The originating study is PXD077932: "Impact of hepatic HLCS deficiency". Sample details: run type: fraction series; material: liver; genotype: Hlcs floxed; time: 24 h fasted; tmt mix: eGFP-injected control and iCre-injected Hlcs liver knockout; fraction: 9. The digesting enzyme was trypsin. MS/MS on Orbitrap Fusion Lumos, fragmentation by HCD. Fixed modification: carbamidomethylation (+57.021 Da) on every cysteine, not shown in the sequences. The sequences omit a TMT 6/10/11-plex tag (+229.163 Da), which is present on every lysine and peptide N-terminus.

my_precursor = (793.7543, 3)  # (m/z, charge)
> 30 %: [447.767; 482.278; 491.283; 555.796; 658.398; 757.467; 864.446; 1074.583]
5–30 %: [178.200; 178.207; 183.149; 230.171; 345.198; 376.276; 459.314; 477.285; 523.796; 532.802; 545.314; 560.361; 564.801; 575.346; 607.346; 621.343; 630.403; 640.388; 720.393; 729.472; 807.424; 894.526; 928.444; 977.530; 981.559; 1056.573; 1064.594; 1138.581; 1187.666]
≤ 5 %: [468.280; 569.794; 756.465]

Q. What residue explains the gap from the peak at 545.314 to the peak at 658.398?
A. The spacing comes out at 113.084. That corresponds to leucine or isoleucine (L/I), residue mass 113.084.

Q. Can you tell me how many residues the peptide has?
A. It has 17 residues.

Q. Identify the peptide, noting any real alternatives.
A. DISLVHSM[+15.9949]IPLGSCTM[+15.9949]K (prob. 99%)

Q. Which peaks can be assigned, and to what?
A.
230.171,intact tag
345.198,b1
376.276,y1
447.767,b6++
459.314,y2-CH4SO
482.278,b7-H2O++
491.283,b7++
545.314,b3
555.796,b8-H2O++
560.361,y3-CH4SO
564.801,b8++
569.794,y8++
621.343,b9++
630.403,a4
640.388,b4-H2O
658.398,b4
720.393,y4-CH4SO
729.472,a5
757.467,b5
807.424,y5-CH4SO
864.446,y6-CH4SO
894.526,b6
928.444,y6
977.530,y7-CH4SO
981.559,b7
1064.594,b8-CH4SO
1074.583,y8-CH4SO
1138.581,y8
1187.666,y9-CH4SO

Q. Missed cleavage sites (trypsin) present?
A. No missed cleavages.

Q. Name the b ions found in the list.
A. b1, b3, b4, b5, b6, b7, b8 and b9.

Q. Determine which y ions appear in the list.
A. y1, y6 and y8.

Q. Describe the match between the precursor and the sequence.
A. The deviation from the calculated m/z of 793.7544 is -0.1 ppm.